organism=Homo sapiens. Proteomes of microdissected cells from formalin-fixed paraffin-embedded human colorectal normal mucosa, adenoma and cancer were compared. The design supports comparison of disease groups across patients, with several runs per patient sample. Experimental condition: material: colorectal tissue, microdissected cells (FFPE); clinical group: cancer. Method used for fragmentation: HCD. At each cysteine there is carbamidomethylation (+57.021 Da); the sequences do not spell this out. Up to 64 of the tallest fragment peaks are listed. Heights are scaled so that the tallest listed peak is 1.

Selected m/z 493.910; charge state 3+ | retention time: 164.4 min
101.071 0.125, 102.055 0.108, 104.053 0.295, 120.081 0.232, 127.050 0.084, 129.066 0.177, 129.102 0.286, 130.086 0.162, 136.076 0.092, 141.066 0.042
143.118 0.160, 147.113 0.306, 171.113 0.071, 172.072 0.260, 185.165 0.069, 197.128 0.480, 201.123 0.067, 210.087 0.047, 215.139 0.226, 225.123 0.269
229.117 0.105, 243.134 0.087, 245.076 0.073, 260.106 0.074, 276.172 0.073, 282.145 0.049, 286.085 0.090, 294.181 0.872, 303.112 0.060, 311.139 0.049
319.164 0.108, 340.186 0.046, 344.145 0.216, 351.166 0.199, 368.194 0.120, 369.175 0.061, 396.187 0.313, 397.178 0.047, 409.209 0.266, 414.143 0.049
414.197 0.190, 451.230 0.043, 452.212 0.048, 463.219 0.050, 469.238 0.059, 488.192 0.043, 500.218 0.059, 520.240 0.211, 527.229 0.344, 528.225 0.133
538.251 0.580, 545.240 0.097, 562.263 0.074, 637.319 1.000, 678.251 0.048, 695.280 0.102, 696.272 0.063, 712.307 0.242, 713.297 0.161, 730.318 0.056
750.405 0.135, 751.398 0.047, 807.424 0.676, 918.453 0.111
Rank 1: ELGNMQGLVEDFK, confident
PTMs: none
Share of listed intensity explained: 78%
Source protein: Keratin, type II cytoskeletal 8 (KRT8, P05787)
Location: 164-176
Taxon: Homo sapiens
Neutral mass: 1478.708 Da
Labelled peaks: immonium Q at 101.071; a(1) at 102.055; immonium M at 104.053; immonium F at 120.081; y(1)-H2O at 129.102; y(1)-NH3 at 130.086; LG-CO internal at 143.118; y(1) at 147.113; LG internal at 171.113; GN internal at 172.072; VE-CO internal at 201.123; a(2) at 215.139; b(2)-H2O at 225.123; VE internal at 229.117; b(2) at 243.134; ED internal at 245.076; MQ internal at 260.106; y(2)-H2O at 276.172; b(3)-H2O at 282.145; y(2) at 294.181; GNM internal at 303.112; y(5)^2 at 319.164; VED internal at 344.145; b(4)-H2O at 396.187; y(3) at 409.209; b(4) at 414.197; y(4)-H2O at 520.240; b(5)-H2O at 527.229; y(4) at 538.251; b(5) at 545.240; y(5) at 637.319; b(7)-H2O at 712.307; b(7)-NH3 at 713.297; b(7) at 730.318; y(6) at 750.405; y(7) at 807.424; y(8)-NH3 at 918.453